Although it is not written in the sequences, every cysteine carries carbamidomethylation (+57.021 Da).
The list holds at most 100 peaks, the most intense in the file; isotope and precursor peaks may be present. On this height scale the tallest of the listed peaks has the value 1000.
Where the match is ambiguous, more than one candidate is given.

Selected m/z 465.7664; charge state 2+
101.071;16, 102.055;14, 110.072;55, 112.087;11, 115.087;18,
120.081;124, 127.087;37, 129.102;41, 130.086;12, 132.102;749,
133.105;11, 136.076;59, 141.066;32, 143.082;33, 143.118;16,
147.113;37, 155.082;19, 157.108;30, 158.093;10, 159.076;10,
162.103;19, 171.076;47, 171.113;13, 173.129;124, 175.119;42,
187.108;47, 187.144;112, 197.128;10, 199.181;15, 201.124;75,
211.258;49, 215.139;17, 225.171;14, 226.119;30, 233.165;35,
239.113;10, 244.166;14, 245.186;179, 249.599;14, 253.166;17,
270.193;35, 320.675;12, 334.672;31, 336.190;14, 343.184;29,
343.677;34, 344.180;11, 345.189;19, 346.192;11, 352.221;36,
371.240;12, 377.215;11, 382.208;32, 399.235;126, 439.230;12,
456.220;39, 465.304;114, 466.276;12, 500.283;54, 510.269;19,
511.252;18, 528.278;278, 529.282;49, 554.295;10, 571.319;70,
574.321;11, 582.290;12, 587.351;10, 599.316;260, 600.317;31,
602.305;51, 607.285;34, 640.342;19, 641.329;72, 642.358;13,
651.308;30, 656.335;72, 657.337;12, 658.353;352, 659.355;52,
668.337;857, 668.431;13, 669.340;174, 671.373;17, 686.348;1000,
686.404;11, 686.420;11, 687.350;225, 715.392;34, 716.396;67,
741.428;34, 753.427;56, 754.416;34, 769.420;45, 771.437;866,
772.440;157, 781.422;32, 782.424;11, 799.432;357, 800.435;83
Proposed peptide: RLEEASLL 99%
PTMs: none | Chemical formula: C40H71N11O14 | Explained intensity: 77% | Backbone bonds with an ion: 6 of 7 | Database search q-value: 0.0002 | Species: Homo sapiens | Observed mass: 929.518 Da
What each peak is:
E immonium: 102.055
R-NH3 immonium: 112.087
y1: 132.102
y1 M+1: 133.105
int AS-H2O: 141.066
int AS: 159.076
int SL-CO: 173.129
int SL: 201.124
y2: 245.186
b2-NH3: 253.166
b2: 270.193
b6-H2O++: 334.672
b6++: 343.677
b6++ M+1: 344.180
a3: 371.240
b3-NH3: 382.208
b3: 399.235
a4: 500.283
b4-H2O: 510.269
b4-NH3: 511.252
b4: 528.278
b4 M+1: 529.282
a5: 571.319
b5-NH3: 582.290
b5: 599.316
b5 M+1: 600.317
a6: 658.353
a6 M+1: 659.355
b6-H2O: 668.337
b6-H2O M+1: 669.340
b6: 686.348
b6 M+1: 687.350
a7: 771.437
a7 M+1: 772.440
b7-H2O: 781.422
b7-H2O M+1: 782.424
b7: 799.432
b7 M+1: 800.435

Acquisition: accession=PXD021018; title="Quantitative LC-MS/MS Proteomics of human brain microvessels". The biological material was derived from Homo sapiens. Sample conditions: material: brain microvessels; extract: tryptic peptides (FASP). Cleaved with trypsin. Fragmentation by HCD; spectra measured on Q Exactive HF.